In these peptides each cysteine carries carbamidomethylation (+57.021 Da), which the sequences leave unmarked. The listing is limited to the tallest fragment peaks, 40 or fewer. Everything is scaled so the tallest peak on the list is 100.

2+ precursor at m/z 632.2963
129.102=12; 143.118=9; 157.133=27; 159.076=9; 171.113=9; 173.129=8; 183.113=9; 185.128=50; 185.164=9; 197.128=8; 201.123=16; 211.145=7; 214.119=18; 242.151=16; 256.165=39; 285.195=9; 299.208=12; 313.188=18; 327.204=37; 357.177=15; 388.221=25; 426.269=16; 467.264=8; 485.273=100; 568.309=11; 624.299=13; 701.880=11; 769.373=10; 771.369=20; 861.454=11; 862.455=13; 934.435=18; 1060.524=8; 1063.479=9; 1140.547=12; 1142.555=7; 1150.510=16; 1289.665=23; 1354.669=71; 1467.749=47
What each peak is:
y5 624.299
y6 +F 771.369
y7 +Y 934.435
y8 +E 1063.479
y9 +S 1150.510
b2 +LS 201.123
y1-H2O 129.102
b2-H2O 183.113
a2 173.129
Assignment: LSEYFSEFNK - 0.90
Modified residues: none | Chemical formula: C59H82N12O19 | Calculated mass: 1262.5819 Da | Share of listed intensity explained: 15% | Cleavages seen: 5 of 9 | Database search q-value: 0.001 | Stretches of unproven order: S6-K10

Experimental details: Sample species: Drosophila melanogaster. Sample details: strain: S2 cell line; material: cells; extract: anti-HA immunoprecipitate, in-gel digest. Enzyme used for proteolysis: trypsin. The mass spectrometer was Orbitrap Fusion Lumos. Peaks come from MaxQuant's processed lists, in which most multiply charged fragments are given as 1+.